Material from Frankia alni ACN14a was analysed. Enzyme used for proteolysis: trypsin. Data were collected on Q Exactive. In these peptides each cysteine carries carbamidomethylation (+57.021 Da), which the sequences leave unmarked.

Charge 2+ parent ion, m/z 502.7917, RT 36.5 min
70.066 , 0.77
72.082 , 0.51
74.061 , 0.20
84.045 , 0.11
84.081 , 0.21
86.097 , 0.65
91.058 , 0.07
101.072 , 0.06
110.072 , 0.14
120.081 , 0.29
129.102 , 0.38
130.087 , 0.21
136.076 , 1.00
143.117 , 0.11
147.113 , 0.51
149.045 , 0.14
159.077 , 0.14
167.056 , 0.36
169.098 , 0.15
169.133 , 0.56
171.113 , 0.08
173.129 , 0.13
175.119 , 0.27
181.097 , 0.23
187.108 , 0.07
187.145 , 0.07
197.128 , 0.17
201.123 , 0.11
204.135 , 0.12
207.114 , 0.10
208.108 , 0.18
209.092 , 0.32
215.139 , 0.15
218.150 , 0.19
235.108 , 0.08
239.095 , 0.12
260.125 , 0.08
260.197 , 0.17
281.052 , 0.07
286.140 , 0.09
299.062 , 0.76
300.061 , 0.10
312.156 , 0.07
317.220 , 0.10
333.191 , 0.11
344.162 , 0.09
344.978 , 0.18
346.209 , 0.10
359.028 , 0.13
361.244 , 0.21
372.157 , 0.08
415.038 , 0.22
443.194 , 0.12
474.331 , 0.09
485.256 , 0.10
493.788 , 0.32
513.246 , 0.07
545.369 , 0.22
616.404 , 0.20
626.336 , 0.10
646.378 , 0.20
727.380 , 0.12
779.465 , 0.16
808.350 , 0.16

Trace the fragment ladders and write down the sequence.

Precursor (2+) at m/z 502.7917: neutral mass 1003.569 Da.

y series | from C-terminus | start H2O + H+ (19.018):
y1 147.113: +128.095 = K
y2 260.197: +113.084 = L/I
y3 361.244: +101.047 = T
y4 474.331: +113.087 = L/I
y5 545.369: +71.038 = A
y6 616.404: +71.035 = A
y7 779.465: +163.061 = Y
Remainder from the last y ion to MH+: 225.11 = maybe P + Q; order not shown

These singly charged ions give only part of the sequence: [225.11 Da]YAALTLK. I and L are not distinguished.

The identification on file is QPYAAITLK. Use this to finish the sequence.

- QP: calculated 225.111, observed 225.11
Peptide mass: 1003.570 Da (calculated).

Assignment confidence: 99%
Interpreted peaks: {"136.08": "Y immonium", "70.07": "P immonium", "86.10": "L/I immonium", "147.11": "y1", "129.10": "y1-H2O", "493.79": "precursor-H2O^2", "209.09": "b2-NH3", "545.37": "y5", "130.09": "y1-NH3", "361.24": "y3", "84.08": "K-NH3 immonium", "616.40": "y6", "74.06": "T immonium", "208.11": "b2-H2O", "197.13": "int. IT-H2O", "260.20": "y2", "779.47": "y7", "215.14": "int. IT", "443.19": "b4-NH3", "727.38": "b7-H2O", "84.05": "Q-NH3 immonium", "626.34": "b6-H2O", "207.11": "int. YA-CO", "474.33": "y4", "235.11": "int. YA", "372.16": "b3-NH3", "187.15": "int. IT-CO", "513.25": "b5-H2O", "101.07": "a1"}